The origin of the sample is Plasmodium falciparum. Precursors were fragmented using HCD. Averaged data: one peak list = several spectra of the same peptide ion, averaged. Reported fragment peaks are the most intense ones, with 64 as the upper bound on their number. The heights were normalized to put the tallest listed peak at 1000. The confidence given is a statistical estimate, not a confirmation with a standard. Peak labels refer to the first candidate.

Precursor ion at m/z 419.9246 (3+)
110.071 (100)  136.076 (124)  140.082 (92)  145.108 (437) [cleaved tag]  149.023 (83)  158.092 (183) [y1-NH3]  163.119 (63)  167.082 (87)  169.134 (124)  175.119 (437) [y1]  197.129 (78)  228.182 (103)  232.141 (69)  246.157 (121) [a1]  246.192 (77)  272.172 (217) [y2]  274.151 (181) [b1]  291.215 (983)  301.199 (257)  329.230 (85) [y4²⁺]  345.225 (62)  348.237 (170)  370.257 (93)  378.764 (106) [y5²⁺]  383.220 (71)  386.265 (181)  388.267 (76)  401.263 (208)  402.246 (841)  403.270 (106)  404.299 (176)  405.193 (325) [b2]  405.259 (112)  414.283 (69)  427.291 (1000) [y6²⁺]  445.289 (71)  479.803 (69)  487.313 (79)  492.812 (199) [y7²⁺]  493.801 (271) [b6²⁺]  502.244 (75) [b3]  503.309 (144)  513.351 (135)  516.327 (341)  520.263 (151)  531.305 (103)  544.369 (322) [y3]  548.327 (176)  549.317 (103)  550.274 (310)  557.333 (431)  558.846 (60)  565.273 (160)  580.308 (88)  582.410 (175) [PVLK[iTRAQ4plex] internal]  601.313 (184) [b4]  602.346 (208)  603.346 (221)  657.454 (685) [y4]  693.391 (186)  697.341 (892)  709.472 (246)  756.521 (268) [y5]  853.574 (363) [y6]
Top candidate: [iTRAQ4plex]-EMPVLK[iTRAQ4plex]PR (very high, 99%)
PTMs: an iTRAQ 4-plex tag on the N-terminus and an iTRAQ 4-plex tag on K6; Bond coverage: 7 of 7; Stretches of unproven order: none